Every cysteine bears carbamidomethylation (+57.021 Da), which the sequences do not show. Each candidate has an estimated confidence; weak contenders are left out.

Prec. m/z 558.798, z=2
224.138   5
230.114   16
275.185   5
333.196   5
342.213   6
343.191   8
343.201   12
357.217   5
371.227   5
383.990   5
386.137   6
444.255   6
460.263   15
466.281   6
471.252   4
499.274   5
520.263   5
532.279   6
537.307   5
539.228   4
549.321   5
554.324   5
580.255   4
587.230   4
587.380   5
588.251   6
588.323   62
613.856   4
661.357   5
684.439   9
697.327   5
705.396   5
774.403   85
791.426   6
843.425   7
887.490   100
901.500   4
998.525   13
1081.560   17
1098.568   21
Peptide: TQLWQWVR
Certainty: 98%
Modifications: none; Calculated monoisotopic mass: 1115.5876 Da; Cleavages seen: 5 of 7; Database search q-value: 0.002; Source protein: Malate synthase (CCNA_01843, A0A0H3C7J5); Residues: 454-461; Taxon: Caulobacter vibrioides
Peaks accounted for:
ion	m/z
b2+	230.114
b3+	343.201
y6++	444.255
y3+	460.263
y4+	588.323
y5+	774.403
b6+	843.425
y6+	887.490
y7-NH3+	998.525

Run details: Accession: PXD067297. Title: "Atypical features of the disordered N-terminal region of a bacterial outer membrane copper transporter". Species: Caulobacter vibrioides NA1000. The sample: strain: NA1000; medium: PYE. Enzyme used for proteolysis: trypsin. These spectra were measured on timsTOF Pro.